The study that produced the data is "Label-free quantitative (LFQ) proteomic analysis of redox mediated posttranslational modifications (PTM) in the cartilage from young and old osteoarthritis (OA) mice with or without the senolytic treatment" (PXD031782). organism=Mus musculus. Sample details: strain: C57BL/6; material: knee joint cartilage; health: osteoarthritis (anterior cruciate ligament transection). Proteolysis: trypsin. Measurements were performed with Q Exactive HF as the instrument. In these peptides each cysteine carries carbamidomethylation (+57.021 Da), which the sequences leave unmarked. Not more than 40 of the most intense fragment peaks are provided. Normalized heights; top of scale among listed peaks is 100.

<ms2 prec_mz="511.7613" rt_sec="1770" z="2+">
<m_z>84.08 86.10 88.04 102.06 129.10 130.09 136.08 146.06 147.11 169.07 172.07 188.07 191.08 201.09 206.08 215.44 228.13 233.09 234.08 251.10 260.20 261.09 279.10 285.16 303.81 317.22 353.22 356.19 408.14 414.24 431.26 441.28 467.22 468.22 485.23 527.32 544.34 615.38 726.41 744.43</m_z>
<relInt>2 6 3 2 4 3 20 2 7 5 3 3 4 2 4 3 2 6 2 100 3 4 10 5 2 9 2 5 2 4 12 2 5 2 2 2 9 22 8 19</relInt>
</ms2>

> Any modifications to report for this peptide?
None.

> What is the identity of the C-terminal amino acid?
K = lysine.

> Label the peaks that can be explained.
y1 +K = 147.11 | y2 +L = 260.20 | y3 +G = 317.22 | y4 +N = 431.26 | y5 +L = 544.34 | y6 +A = 615.38 | y7 +E = 744.43 | b2 +DY = 279.10 | b3 +E = 408.14 | y1-H2O = 129.10 | y1-NH3 = 130.09 | y4-NH3 = 414.24 | y5-NH3 = 527.32 | y7-H2O = 726.41 | b2-H2O = 261.09 | a1 = 88.04 | a2 = 251.10 | int(NG) = 172.07 | int(EA) = 201.09 | int(LN) = 228.13 | int(LNG) = 285.16 | int(ALNG) = 356.19 | imm(K-NH3) = 84.08 | imm(L/I) = 86.10 | imm(E) = 102.06 | imm(Y) = 136.08

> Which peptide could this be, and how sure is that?
DYEALNGLK - 99%

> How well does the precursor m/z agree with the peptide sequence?
Error 0.0 ppm vs. calculated m/z 511.7613.

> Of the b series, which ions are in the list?
b2 and b3.

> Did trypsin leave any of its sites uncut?
There are none.

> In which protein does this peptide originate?
Chitinase-like protein 3 (Chil3, O35744), residues 76 to 84; number of other genes with the same peptide: 1.